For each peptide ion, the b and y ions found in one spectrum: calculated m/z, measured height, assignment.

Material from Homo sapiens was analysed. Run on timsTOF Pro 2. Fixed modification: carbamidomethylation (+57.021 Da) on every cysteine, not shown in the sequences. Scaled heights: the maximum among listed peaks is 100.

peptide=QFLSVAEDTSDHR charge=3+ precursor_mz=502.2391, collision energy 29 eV
(276.134, 89) [b2], (312.178, 84) [y2], (427.205, 45) [y3], (430.181, 100) [y7^2], (465.699, 89) [y8^2]
(514.237, 56) [y4], (515.233, 29) [y9^2], (558.749, 27) [y10^2], (615.284, 47) [y5], (615.291, 28) [y11^2]
(730.311, 68) [y6], (859.354, 39) [y7], (930.391, 53) [y8], (1116.492, 40) [y10]

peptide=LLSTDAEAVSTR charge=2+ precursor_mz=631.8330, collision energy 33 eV
(227.175, 31) [b2], (314.207, 71) [b3], (363.199, 34) [y3], (462.267, 51) [y4], (530.282, 20) [b5]
(533.304, 81) [y5], (662.347, 58) [y6], (730.362, 33) [b7], (733.384, 51) [y7], (801.399, 20) [b8]
(848.411, 34) [y8], (900.467, 8) [b9], (949.458, 35) [y9], (1036.491, 100) [y10], (1149.575, 24) [y11]

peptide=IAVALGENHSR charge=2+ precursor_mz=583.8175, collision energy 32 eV
(284.197, 44) [b3], (355.234, 6) [b4], (399.210, 30) [y3], (468.318, 18) [b5], (513.253, 7) [y4]
(642.295, 22) [y5], (699.317, 100) [y6], (812.401, 49) [y7], (883.438, 18) [y8], (982.506, 26) [y9]
(1053.544, 13) [y10]

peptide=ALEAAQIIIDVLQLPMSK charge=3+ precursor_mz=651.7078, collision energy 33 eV
(462.238, 100) [y4], (584.304, 27) [b6], (697.388, 30) [b7], (703.381, 53) [y6], (816.465, 27) [y7]
(915.533, 14) [y8]